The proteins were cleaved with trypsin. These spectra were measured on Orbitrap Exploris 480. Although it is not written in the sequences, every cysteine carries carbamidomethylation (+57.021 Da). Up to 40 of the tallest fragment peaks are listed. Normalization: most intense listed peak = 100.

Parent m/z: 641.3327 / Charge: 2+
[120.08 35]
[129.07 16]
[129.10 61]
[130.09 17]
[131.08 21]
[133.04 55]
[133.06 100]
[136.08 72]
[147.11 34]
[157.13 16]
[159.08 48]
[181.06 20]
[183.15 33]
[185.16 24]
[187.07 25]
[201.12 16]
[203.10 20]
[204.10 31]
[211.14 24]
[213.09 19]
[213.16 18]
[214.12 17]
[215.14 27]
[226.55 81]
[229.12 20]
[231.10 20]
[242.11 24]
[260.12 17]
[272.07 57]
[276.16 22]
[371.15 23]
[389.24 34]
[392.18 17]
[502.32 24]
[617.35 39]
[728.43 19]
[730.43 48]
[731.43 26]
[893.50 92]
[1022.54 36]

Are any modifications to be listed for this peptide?
No reportable modification.

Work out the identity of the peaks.
| m/z | ion |
|---|---|
| 129.10 | y1-H2O |
| 130.09 | y1-NH3 |
| 131.08 | a2 |
| 136.08 | imm(Y) |
| 147.11 | y1 |
| 159.08 | b2 |
| 201.12 | int. LD-CO |
| 203.10 | int. TE-CO |
| 213.09 | int. TE-H2O |
| 229.12 | int. LD |
| 231.10 | int. TE |
| 242.11 | b3-H2O |
| 260.12 | b3 |
| 276.16 | y2 |
| 371.15 | b4-H2O |
| 389.24 | y3 |
| 392.18 | int. YLD |
| 502.32 | y4 |
| 617.35 | y5 |
| 730.43 | y6 |
| 893.50 | y7 |
| 1022.54 | y8 |

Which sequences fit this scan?
1. TGTEYLDILEK [firm, 99%]

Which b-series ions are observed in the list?
b2 and b3.

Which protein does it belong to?
Hydrolase, TatD family (Ferpe_1003, H9UC69), residues 79 to 89.

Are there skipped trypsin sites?
Count: 0.

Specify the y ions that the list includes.
y1, y2, y3, y4, y5, y6, y7 and y8.